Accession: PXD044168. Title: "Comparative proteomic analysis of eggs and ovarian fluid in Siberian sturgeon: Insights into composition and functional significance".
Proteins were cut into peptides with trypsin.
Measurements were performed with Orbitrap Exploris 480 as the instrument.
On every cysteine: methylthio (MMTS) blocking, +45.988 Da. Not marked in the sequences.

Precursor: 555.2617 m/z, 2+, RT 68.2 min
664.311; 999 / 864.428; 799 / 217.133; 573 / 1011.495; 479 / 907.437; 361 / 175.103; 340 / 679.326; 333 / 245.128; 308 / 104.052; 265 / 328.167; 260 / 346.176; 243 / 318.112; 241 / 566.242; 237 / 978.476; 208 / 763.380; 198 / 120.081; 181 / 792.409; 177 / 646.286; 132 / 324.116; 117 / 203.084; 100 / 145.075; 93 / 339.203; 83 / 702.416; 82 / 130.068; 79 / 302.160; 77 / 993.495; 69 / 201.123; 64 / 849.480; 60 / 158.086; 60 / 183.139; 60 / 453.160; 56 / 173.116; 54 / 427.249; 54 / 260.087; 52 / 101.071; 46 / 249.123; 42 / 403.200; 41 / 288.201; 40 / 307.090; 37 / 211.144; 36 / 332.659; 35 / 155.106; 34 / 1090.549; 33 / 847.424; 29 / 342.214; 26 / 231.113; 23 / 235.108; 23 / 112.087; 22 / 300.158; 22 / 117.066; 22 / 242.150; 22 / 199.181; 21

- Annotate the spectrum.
  324.116,y2
453.160,y3
566.242,y4
679.326,y5
792.409,y6
907.437,y7
978.476,y8
203.084,b2
318.112,b3
307.090,y2-NH3
300.158,int. ADI
104.052,immonium M
112.087,immonium R-NH3

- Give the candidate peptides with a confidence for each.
  MADILLECR
Probability correct: 99%

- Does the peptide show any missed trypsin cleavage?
  None were missed.

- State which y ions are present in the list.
  y2, y3, y4, y5, y6, y7 and y8.